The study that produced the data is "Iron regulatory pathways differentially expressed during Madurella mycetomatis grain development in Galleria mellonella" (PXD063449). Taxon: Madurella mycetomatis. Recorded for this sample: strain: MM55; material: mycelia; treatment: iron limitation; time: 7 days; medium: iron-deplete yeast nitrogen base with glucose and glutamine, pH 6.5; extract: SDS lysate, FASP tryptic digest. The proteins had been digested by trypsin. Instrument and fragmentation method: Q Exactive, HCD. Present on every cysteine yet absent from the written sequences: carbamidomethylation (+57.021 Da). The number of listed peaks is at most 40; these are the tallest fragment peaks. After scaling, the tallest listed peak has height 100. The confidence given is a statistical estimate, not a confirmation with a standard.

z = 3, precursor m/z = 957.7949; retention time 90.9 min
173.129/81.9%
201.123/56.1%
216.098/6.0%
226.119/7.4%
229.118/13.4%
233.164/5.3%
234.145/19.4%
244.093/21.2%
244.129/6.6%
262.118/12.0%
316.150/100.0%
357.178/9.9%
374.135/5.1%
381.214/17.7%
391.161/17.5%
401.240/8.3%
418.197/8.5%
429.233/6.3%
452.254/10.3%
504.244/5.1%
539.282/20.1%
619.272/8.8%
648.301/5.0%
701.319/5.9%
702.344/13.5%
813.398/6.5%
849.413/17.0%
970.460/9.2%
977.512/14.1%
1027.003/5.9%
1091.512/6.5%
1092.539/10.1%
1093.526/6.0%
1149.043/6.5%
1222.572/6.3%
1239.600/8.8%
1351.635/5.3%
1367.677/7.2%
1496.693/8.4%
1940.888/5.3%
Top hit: SLDLFNEIAEDKEQFDKFYSAFSK (secure)
Mods: none
Molecular formula: C132H191N29O43
Explained intensity: 87%
Backbone bonds with an ion: 17 of 23
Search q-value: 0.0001
Protein's organism: Madurella mycetomatis
Order not fixed by the main ion series: S1-L2, F5-N6, A9-K12, S23-K24
Explained peaks:
234.145 → y2
381.214 → y3
452.254 → y4
539.282 → y5
702.344 → y6
849.413 → y7
977.512 → y8
1092.539 → y9
1239.600 → y10
1367.677 → y11
1496.693 → y12
970.460 → y16 2+
1027.003 → y17 2+
1091.512 → y18 2+
201.123 → b2
316.150 → b3
429.233 → b4
1222.572 → y10-NH3
173.129 → a2
401.240 → a4
216.098 → int(NE-CO)
229.118 → int(LD)
244.093 → int(NE)
244.129 → int(DK)
262.118 → int(FN)
357.178 → int(NEI)
391.161 → int(FNE)
504.244 → int(LFNE)